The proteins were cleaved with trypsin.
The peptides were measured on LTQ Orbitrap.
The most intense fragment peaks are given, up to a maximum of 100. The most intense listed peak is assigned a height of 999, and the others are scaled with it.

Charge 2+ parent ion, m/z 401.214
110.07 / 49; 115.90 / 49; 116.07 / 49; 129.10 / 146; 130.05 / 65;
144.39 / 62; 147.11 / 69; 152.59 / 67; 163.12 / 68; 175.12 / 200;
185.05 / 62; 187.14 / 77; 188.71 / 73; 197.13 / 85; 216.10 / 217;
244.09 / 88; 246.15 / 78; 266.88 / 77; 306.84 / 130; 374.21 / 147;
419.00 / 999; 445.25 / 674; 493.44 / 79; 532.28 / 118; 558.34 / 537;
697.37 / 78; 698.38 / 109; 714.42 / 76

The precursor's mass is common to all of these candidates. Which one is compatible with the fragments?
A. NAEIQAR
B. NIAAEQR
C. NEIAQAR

It's C: NEIAQAR.

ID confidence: firm
Annotation:
- y1, 175.12
- y2, 246.15
- y3, 374.21
- y4, 445.25
- y5, 558.34
- b2, 244.09
- a2, 216.10